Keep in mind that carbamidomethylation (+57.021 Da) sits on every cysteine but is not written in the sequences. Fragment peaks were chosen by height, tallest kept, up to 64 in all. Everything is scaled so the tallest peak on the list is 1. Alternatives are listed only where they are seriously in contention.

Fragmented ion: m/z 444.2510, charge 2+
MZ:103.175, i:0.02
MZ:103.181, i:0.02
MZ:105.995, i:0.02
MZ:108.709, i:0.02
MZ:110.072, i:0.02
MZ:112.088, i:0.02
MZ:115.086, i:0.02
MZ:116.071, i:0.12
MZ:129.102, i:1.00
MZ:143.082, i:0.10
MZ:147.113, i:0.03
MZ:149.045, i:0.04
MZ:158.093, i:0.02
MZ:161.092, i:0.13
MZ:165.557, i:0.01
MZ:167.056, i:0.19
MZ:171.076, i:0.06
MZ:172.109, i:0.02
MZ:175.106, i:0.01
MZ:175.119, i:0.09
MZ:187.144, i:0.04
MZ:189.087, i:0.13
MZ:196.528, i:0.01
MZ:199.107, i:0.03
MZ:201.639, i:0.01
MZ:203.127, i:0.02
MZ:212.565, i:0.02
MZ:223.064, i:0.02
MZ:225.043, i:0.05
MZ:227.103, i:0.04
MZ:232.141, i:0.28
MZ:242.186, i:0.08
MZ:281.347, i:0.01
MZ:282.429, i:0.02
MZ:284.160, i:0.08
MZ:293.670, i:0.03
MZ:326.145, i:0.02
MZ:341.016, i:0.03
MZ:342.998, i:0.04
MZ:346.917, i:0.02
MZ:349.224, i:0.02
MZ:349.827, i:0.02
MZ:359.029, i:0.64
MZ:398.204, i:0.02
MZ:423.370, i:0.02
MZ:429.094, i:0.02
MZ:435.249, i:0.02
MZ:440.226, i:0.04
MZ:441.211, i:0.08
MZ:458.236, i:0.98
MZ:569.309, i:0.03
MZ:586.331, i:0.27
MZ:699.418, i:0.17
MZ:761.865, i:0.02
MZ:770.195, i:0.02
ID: STLKPEGR [very strong]
Modifications: none; Calculated monoisotopic mass: 886.4872 Da; Bonds covered: 5 of 7; Source protein: Outer membrane protein A (ompA, A0ABR4RD08); Position in protein: 66-73; Protein's organism: Bordetella bronchiseptica
Peaks accounted for:
MZ:103.175, i:0.02, ion:unknown
MZ:103.181, i:0.02, ion:unknown
MZ:105.995, i:0.02, ion:unknown
MZ:108.709, i:0.02, ion:unknown
MZ:110.072, i:0.02, ion:unknown
MZ:112.088, i:0.02, ion:Imm-R-NH3
MZ:115.086, i:0.02, ion:unknown
MZ:116.071, i:0.12, ion:unknown
MZ:129.102, i:1.00, ion:unknown
MZ:143.082, i:0.10, ion:unknown
MZ:147.113, i:0.03, ion:unknown
MZ:149.045, i:0.04, ion:unknown
MZ:158.093, i:0.02, ion:y1-NH3
MZ:161.092, i:0.13, ion:a2
MZ:165.557, i:0.01, ion:unknown
MZ:167.056, i:0.19, ion:unknown
MZ:171.076, i:0.06, ion:b2-H2O
MZ:172.109, i:0.02, ion:unknown
MZ:175.106, i:0.01, ion:unknown
MZ:175.119, i:0.09, ion:y1
MZ:187.144, i:0.04, ion:unknown
MZ:189.087, i:0.13, ion:b2
MZ:196.528, i:0.01, ion:unknown
MZ:199.107, i:0.03, ion:int. PE-CO
MZ:201.639, i:0.01, ion:unknown
MZ:203.127, i:0.02, ion:unknown
MZ:212.565, i:0.02, ion:unknown
MZ:223.064, i:0.02, ion:unknown
MZ:225.043, i:0.05, ion:unknown
MZ:227.103, i:0.04, ion:int. PE
MZ:232.141, i:0.28, ion:y2
MZ:242.186, i:0.08, ion:int. LK
MZ:281.347, i:0.01, ion:unknown
MZ:282.429, i:0.02, ion:unknown
MZ:284.160, i:0.08, ion:b3-H2O
MZ:293.670, i:0.03, ion:y5²⁺
MZ:326.145, i:0.02, ion:unknown
MZ:341.016, i:0.03, ion:unknown
MZ:342.998, i:0.04, ion:unknown
MZ:346.917, i:0.02, ion:unknown
MZ:349.224, i:0.02, ion:unknown
MZ:349.827, i:0.02, ion:unknown
MZ:359.029, i:0.64, ion:unknown
MZ:398.204, i:0.02, ion:unknown
MZ:423.370, i:0.02, ion:unknown
MZ:429.094, i:0.02, ion:unknown
MZ:435.249, i:0.02, ion:precursor-H2O²⁺
MZ:440.226, i:0.04, ion:y4-H2O
MZ:441.211, i:0.08, ion:y4-NH3
MZ:458.236, i:0.98, ion:y4
MZ:569.309, i:0.03, ion:y5-NH3
MZ:586.331, i:0.27, ion:y5
MZ:699.418, i:0.17, ion:y6
MZ:761.865, i:0.02, ion:unknown
MZ:770.195, i:0.02, ion:unknown

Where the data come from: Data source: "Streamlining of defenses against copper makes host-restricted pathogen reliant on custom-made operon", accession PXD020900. The sample derives from Bordetella bronchiseptica. Sample details: material: cells; medium: Stainer-Scholte medium. Enzyme: trypsin. Measurements were performed with Q Exactive as the instrument.